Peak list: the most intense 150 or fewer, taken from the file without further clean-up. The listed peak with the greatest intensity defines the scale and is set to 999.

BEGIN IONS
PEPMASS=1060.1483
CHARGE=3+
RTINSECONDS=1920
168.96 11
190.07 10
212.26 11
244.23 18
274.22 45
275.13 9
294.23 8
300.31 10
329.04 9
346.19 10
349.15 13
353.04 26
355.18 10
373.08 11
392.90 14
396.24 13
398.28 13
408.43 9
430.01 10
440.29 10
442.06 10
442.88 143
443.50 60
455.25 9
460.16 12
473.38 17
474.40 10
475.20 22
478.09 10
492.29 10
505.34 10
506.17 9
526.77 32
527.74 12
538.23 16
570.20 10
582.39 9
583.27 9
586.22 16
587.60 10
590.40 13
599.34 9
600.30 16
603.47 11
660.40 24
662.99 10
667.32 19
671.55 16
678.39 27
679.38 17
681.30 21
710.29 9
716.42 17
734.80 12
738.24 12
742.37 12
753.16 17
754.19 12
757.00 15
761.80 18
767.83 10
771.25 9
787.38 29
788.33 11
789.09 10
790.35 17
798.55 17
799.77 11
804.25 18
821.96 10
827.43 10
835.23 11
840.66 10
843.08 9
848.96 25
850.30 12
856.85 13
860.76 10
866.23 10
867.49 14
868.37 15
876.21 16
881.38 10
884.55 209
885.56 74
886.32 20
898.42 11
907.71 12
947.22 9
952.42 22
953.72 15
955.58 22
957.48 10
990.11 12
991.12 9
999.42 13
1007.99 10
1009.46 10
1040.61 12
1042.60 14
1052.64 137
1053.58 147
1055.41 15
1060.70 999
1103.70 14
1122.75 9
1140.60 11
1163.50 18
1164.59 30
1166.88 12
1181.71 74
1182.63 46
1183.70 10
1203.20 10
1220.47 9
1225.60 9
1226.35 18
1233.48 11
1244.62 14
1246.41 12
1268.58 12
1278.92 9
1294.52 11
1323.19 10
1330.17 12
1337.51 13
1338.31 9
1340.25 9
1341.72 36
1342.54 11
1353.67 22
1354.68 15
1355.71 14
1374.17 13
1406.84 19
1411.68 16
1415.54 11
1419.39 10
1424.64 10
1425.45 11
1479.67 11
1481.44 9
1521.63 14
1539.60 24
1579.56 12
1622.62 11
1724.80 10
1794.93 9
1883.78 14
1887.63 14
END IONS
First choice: GEGESPPVNGTDEAAGATGDAIEPAPPSQGAEAK isolated at M+1
Reliability: favoured
Other candidates: GEGESPPVN(+0.98)GTDEAAGATGDAIEPAPPSQGAEAK, outside chance
Neutral mass: 3177.423 Da (M+1 peak)
Fragment ions under the best match: 884.55 y9 | 1053.58 parent-H2O³⁺ | 442.88 y9²⁺ | 1052.64 y11 | 885.56 y9+i | 1181.71 y12 | 1182.63 y12+i | 526.77 y11²⁺ | 1164.59 y12-NH3 | 787.38 y8 | 1539.60 b17 | 955.58 y10 | 475.20 y5 | 244.23 b3 | 1411.68 b15 | 1244.62 b27²⁺ | 1883.78 b21 | 460.16 b5 | 603.47 y6 | 1140.60 b12 | 788.33 y8+i | 355.18 b4-H2O

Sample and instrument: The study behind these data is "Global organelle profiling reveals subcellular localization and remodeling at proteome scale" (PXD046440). The study's record names Homo sapiens and Human coronavirus OC43. Recorded for this sample: strain: HEK293; material: cells. The protein sample was treated with trypsin for digestion. The fragmentation method was HCD, and the measurements were made on Orbitrap Fusion Lumos. Expect fragment mass errors of up to 0.5 m/z.